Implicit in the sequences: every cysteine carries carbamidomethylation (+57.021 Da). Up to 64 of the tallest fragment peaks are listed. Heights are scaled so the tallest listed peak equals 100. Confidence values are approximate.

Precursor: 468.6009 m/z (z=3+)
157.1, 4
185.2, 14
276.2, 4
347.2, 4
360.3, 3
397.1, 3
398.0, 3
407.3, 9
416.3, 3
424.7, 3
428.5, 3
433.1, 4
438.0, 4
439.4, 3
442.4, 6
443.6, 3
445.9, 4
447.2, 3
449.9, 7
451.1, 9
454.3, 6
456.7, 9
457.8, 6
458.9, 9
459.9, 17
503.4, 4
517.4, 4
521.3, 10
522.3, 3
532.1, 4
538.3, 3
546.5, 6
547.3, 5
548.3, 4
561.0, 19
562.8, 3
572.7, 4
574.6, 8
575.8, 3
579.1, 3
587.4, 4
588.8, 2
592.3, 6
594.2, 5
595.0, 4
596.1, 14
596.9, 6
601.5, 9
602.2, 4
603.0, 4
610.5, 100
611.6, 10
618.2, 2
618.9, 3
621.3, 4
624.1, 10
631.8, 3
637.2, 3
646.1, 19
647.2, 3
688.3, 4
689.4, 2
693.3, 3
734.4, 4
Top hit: LAVDKALTANMTR, confident, 99%
PTMs: none
Matched intensity: 43%
Backbone bonds with an ion: 8 of 12
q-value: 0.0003
Order taken from the database: D4-L7, T12-R13
Peak annotations: 610.5 -> y(11)^2, 646.1 -> y(12)^2, 561.0 -> y(10)^2, 185.2 -> b(2), 521.3 -> y(4), 601.5 -> y(11)-18^2, 407.3 -> y(3), 592.3 -> y(5), 276.2 -> y(2), 693.3 -> y(6), 522.3 -> y(4) M+1

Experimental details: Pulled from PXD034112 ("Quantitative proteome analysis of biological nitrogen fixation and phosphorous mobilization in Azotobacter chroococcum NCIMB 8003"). Experimental condition: organism: Azotobacter chroococcum; strain: NCIMB 8003; material: cells. The digest was prepared with trypsin. Peptides were fragmented with CID and the spectra were recorded on Orbitrap Fusion. Fragment m/z values are accurate only to about 0.5.